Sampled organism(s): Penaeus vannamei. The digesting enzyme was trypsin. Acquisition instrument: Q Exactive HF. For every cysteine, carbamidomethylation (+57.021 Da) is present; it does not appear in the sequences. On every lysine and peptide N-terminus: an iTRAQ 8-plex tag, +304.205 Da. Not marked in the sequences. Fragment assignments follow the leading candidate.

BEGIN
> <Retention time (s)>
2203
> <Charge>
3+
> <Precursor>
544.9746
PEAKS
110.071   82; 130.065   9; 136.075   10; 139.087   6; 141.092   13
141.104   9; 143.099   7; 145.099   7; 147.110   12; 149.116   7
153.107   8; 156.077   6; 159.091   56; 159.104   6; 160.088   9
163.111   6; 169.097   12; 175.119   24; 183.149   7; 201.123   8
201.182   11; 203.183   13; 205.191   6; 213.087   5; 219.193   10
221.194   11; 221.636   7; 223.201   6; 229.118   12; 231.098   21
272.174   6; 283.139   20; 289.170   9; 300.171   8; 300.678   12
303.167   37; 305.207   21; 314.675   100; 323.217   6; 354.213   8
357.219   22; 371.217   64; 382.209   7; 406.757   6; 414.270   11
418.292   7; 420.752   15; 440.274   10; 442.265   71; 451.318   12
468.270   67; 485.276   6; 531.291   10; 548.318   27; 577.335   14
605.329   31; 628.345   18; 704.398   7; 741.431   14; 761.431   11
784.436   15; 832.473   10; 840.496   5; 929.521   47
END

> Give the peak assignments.
- 175.119: y1 +R
- 548.318: y4 +PYI
- 761.431: y6 +NV
- 832.473: y7 +A
- 929.521: y8 +P
- 468.270: b1 +Y
- 605.329: b2 +H
- 303.167: b2++
- 704.398: b3 +V
- 531.291: y4-NH3
- 440.274: a1
- 577.335: a2
- 283.139: int PAN
- 382.209: int VPAN
- 110.071: H immonium
- 136.075: Y immonium

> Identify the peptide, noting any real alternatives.
YHVPANVPYIR (99%)

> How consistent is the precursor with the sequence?
theoretical_mz=544.9770; error=-4.3 ppm.